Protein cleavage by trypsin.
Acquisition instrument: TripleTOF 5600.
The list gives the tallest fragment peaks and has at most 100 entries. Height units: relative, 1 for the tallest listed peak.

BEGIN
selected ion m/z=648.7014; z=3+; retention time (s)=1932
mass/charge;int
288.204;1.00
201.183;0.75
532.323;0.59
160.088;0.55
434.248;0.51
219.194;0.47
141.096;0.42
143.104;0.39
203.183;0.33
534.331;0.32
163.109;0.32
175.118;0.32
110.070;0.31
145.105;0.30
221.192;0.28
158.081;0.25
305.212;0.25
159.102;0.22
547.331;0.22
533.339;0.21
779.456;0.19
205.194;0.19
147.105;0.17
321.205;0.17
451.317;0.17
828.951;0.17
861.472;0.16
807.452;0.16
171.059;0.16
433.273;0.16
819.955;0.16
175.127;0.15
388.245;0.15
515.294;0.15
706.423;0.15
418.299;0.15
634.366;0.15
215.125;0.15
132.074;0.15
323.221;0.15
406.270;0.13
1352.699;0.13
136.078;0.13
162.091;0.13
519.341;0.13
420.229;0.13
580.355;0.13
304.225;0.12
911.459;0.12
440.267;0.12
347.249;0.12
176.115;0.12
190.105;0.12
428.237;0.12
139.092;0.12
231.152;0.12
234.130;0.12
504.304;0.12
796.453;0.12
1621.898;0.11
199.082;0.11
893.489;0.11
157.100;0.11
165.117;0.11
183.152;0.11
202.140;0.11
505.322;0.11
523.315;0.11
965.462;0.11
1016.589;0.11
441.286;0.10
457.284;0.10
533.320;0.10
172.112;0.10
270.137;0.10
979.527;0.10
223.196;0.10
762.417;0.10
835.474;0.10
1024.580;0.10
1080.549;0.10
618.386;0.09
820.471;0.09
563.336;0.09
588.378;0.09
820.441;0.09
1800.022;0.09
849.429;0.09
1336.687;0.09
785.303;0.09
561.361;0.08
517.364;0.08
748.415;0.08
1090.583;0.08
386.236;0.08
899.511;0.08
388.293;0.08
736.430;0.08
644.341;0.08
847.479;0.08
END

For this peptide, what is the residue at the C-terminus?
It is arginine (R).

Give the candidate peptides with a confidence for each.
(itraq8)-EIAQDFK(itraq8)TDLR
Certainty: confident, 98%

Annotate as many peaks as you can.
y1+	175.118
y2+	288.204
tag ion	305.212
b1+	434.248
a2+	519.341
y6-H2O++	533.320
b2+	547.331
b3+	618.386
b8-H2O++	762.417
b9-H2O++	819.955
b9-NH3++	820.441
b9++	828.951
b5+	861.472

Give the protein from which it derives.
Histone H3.3 (H3-3a, P84244), residues 74 to 84 (other genes whose proteins hold it: 8).